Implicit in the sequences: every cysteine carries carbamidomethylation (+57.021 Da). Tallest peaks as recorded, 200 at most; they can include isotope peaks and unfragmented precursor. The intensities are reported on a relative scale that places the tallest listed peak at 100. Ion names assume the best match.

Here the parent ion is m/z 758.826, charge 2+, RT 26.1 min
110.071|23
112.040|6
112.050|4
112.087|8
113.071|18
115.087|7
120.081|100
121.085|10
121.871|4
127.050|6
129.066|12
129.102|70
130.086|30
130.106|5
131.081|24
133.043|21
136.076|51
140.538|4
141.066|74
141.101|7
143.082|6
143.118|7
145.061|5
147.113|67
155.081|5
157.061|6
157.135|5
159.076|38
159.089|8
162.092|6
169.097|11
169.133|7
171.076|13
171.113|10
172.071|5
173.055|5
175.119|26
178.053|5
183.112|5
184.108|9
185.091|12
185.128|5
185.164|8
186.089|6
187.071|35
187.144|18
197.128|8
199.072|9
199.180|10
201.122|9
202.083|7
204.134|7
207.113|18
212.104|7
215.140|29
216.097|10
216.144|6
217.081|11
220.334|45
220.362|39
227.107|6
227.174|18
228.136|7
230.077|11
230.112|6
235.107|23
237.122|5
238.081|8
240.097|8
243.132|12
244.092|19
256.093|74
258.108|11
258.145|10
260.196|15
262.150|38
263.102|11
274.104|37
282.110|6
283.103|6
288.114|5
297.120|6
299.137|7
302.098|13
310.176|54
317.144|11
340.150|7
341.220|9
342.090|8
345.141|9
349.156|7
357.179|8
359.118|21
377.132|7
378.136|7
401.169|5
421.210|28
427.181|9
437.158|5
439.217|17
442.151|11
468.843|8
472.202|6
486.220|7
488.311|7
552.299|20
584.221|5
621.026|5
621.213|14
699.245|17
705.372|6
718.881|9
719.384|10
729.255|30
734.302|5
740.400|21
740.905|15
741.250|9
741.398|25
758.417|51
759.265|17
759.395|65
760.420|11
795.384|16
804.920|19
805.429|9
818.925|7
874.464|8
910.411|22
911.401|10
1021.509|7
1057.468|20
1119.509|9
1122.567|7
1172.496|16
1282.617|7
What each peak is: 147.113 [y1], 310.176 [y2], 439.217 [y3], 552.299 [y4], 795.384 [y6], 910.411 [y7], 1057.468 [y8], 1172.496 [y9], 159.076 [b2], 274.104 [b3], 345.141 [b4], 129.102 [y1-H2O], 130.086 [y1-NH3], 421.210 [y3-H2O], 141.066 [b2-H2O], 256.093 [b3-H2O], 442.151 [b5-H2O], 131.081 [a2], 317.144 [a4], 302.098 [int DAD], 359.118 [int DNE], 472.202 [int DNEL], 486.220 [int NELE], 120.081 [immonium F], 136.076 [immonium Y], 121.085 [immonium F isotope], 130.106 [y1-H2O isotope]
Top candidate: GTDADFDNELEYK, secure, 99%
Elemental formula: C65H93N15O27; Monoisotopic mass: 1515.6365 Da; Bond coverage: 10 of 12; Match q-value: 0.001; From protein: HECT-type E3 ubiquitin transferase (PF3D7_0826100, Q8IB94); Protein's organism: Plasmodium falciparum; Observed mass: 1515.637 Da; Residues the ladder does not order: G1-T2, N8-E9

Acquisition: This sample is of Plasmodium falciparum 3D7 origin. Experimental condition: genotype: episomal PfRbx1-myc expression; treatment: Myc-Trap immunoprecipitation; extract: anti-Myc immunoprecipitate eluate. Digested with trypsin. Fragmentation: HCD; instrument: Q Exactive HF.